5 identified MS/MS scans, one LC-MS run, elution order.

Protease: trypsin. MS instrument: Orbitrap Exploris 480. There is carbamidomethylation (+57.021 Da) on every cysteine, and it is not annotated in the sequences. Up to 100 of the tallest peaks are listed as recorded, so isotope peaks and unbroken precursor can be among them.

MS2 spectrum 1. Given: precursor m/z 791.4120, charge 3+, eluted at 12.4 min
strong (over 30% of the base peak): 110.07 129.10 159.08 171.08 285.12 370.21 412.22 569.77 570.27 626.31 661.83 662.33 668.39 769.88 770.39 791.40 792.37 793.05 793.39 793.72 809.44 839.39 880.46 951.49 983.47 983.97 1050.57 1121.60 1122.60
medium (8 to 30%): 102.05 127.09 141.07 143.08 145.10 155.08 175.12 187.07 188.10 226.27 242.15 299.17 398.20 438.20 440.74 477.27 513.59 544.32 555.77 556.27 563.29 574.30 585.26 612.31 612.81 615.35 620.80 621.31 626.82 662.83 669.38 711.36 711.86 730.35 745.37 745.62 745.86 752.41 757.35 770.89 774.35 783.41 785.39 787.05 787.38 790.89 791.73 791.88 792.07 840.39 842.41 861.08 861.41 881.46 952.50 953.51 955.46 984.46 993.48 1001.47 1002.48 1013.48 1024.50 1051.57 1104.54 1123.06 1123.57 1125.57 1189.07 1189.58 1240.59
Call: KPVTEAQSCHLAVAPN(deam)HAVVSR
Confidence in the match: almost certain, 98%
Precursor error: +3.2 ppm; Precursor neutral mass: 2371.214 Da; Order not fixed by the main ion series: K1-V3, T4-C9, H17-S21
Peaks accounted for:
102.05 imm E
110.07 imm H
175.12 y1
242.15 internal-AVA
412.22 b8-H2O++
440.74 y8++
569.77 b10++
570.27 b10++ isotope
626.31 b11++
661.83 b12++
662.33 b12++ isotope
662.83 b12++ 2nd isotope
668.39 y6
711.36 b13++
711.86 b13++ isotope
783.41 y7
880.46 y8
881.46 y8 isotope
951.49 y9
952.50 y9 isotope
953.51 y9 2nd isotope
983.47 b9-H2O
1001.47 b9
1002.48 b9 isotope
1024.50 y19++
1050.57 y10
1051.57 y10 isotope
1121.60 y11
1122.60 y11 isotope

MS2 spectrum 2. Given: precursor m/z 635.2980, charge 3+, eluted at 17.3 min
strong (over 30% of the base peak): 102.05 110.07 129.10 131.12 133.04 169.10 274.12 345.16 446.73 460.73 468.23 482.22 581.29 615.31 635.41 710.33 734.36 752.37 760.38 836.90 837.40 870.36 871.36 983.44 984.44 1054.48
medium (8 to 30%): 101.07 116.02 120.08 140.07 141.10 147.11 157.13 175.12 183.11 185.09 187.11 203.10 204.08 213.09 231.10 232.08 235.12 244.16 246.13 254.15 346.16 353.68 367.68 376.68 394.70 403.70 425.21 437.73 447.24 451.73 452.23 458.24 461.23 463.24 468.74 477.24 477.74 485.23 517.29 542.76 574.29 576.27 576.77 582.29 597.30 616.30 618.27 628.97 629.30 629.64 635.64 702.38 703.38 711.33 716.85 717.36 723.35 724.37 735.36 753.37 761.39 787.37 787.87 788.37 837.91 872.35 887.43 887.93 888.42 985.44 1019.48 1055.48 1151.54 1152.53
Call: ETVERHPALCEVFCR isolated at M+1
Confidence in the match: highly likely, 90%
Precursor neutral mass: 1902.872 Da (M+1 peak); Order not fixed by the main ion series: E4-R5, F13-C14
Peaks accounted for:
102.05 a1
110.07 imm H
120.08 imm F
133.04 imm C(cam)
141.10 internal-PA-CO
169.10 internal-PA
175.12 y1
203.10 a2
213.09 b2-H2O
231.10 b2
235.12 internal-HP
246.13 internal-LC-CO
274.12 internal-LC
345.16 internal-ALC
367.68 b6-H2O++
376.68 b6++
425.21 b7++
451.73 b8-H2O++
452.23 b8-H2O++ isotope
460.73 b8++
461.23 b8++ isotope
482.22 y3
576.27 y9++
576.77 y9++ isotope
581.29 y4
582.29 y4 isotope
615.31 b5
628.97 parent-H2O+++
629.30 parent-H2O+++ isotope
629.64 parent-H2O+++ 2nd isotope
710.33 y5
711.33 y5 isotope
724.37 a6
734.36 b6-H2O
735.36 b6-H2O isotope
752.37 b6
753.37 b6 isotope
787.37 y12++
787.87 y12++ isotope
788.37 y12++ 2nd isotope
836.90 y13++
837.40 y13++ isotope
837.91 y13++ 2nd isotope
870.36 y6
871.36 y6 isotope
887.43 y14++
887.93 y14++ isotope
983.44 y7
984.44 y7 isotope
985.44 y7 2nd isotope
1054.48 y8
1055.48 y8 isotope
1151.54 y9

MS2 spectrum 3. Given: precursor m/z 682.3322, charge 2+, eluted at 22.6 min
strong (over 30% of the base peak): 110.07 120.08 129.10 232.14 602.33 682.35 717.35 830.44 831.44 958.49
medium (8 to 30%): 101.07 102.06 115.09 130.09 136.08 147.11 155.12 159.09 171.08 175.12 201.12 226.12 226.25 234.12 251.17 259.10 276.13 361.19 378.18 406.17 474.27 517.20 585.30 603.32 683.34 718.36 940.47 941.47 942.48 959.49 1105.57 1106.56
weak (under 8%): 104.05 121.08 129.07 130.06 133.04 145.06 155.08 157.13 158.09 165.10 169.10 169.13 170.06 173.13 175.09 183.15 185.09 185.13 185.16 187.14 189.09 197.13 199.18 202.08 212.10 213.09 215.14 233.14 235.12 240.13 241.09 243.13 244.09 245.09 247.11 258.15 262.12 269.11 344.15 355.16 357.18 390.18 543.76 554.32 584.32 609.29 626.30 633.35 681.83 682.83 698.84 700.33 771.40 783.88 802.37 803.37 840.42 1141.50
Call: GSNFQLDQLQ(deam)GR
Confidence in the match: almost certain, 99%
Precursor error: -2.2 ppm; Precursor neutral mass: 1362.650 Da; Order not fixed by the main ion series: G1-S2
Peaks accounted for:
101.07 imm Q
120.08 imm F
121.08 imm F isotope
145.06 b2
158.09 y1-NH3
175.12 y1
202.08 internal-SN
215.14 internal-LQ(deam)-CO
232.14 y2
233.14 y2 isotope
234.12 internal-NF-CO
241.09 b3-H2O
243.13 internal-LQ(deam)
244.09 internal-DQ
259.10 b3
262.12 internal-NF
276.13 internal-FQ
344.15 y3-NH3
357.18 internal-QLD
361.19 y3
378.18 a4
390.18 internal-NFQ
406.17 b4
474.27 y4
517.20 b5-NH3
585.30 y5-NH3
602.33 y5
700.33 y6-NH3
717.35 y6
718.36 y6 isotope
830.44 y7
831.44 y7 isotope
940.47 y8-H2O
941.47 y8-NH3
942.48 y8-NH3 isotope
958.49 y8
959.49 y8 isotope
1105.57 y9

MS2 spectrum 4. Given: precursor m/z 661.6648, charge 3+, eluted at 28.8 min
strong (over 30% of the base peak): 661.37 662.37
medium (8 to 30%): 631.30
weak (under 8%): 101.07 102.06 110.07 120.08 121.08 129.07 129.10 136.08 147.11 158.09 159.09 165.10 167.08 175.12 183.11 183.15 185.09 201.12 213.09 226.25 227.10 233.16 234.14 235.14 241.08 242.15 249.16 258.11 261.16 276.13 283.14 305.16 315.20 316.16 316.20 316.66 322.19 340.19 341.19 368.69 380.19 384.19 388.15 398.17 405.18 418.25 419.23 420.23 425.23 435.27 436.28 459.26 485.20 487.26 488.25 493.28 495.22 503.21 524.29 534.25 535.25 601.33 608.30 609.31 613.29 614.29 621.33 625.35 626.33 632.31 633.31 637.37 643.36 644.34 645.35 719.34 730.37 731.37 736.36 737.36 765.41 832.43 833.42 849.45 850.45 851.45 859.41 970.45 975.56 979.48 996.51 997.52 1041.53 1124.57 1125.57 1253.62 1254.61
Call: DPPANIQLFQEVPN(deam)GQSK
Confidence in the match: almost certain, 99%
Precursor error: -1.0 ppm; Precursor neutral mass: 1981.973 Da; Order not fixed by the main ion series: D1-P2, P3-N5, G15-Q16
Peaks accounted for:
101.07 imm Q
102.06 imm E
120.08 imm F
121.08 imm F isotope
129.10 y1-H2O
147.11 y1
185.09 a2
213.09 b2
233.16 internal-LF-CO
234.14 y2
242.15 internal-IQ
258.11 internal-QE
261.16 internal-LF
276.13 internal-FQ
283.14 internal-PAN
316.16 y6++
316.66 y6++ isotope
380.19 internal-PPAN
398.17 internal-PN(deam)GQ
405.18 internal-FQE
419.23 y4
420.23 y4 isotope
495.22 b5
534.25 y5
535.25 y5 isotope
608.30 b6
609.31 b6 isotope
613.29 y6-H2O
614.29 y6-H2O isotope
621.33 internal-PPANIQ
631.30 y6
632.31 y6 isotope
633.31 y6 2nd isotope
637.37 internal-PANIQL
730.37 y7
731.37 y7 isotope
736.36 b7
737.36 b7 isotope
832.43 b8-NH3
833.42 b8-NH3 isotope
849.45 b8
850.45 b8 isotope
851.45 b8 2nd isotope
859.41 y8
970.45 y9-NH3
979.48 b9-NH3
996.51 b9
997.52 b9 isotope
1124.57 b10
1125.57 b10 isotope
1253.62 b11
1254.61 b11 isotope

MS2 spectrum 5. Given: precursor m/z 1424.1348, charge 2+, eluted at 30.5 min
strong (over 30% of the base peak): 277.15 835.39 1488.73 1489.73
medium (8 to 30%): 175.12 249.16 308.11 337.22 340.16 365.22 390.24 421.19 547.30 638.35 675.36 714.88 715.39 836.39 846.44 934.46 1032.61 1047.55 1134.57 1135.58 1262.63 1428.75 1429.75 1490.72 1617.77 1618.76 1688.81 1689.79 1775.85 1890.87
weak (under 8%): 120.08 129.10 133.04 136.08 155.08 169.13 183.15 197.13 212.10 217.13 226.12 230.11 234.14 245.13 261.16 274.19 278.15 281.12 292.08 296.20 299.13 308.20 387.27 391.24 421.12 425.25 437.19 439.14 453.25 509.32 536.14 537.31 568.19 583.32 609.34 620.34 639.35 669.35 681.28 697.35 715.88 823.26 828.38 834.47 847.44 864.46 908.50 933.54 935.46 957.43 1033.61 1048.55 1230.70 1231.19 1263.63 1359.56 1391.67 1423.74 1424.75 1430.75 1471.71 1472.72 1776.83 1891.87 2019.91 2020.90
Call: YLLFCMEN(deam)SAEPEQSLVCQCLVR
Confidence in the match: highly likely, 85%
Other possibilities: other [less likely, 15%]
Precursor error: -6.9 ppm; Precursor neutral mass: 2846.255 Da; Order not fixed by the main ion series: Y1-L2, C5-M6
Peaks accounted for:
120.08 imm F
133.04 imm C(cam)
136.08 imm Y
175.12 y1
249.16 a2
261.16 internal-LF
274.19 y2
277.15 b2
292.08 internal-CM
308.11 internal-FC
387.27 y3
390.24 b3
421.12 internal-CME
421.19 internal-LFC
439.14 internal-FCM
536.14 internal-CMEN(deam)
537.31 b4
547.30 y4
568.19 internal-FCME
675.36 y5
828.38 b6
835.39 y6
836.39 y6 isotope
934.46 y7
935.46 y7 isotope
957.43 b7
1047.55 y8
1048.55 y8 isotope
1134.57 y9
1135.58 y9 isotope
1262.63 y10
1263.63 y10 isotope
1359.56 b11
1391.67 y11
1471.71 y12-NH3
1472.72 y12-NH3 isotope
1488.73 y12
1489.73 y12 isotope
1490.72 y12 2nd isotope
1617.77 y13
1618.76 y13 isotope
1688.81 y14
1775.85 y15
1890.87 y16
1891.87 y16 isotope
2019.91 y17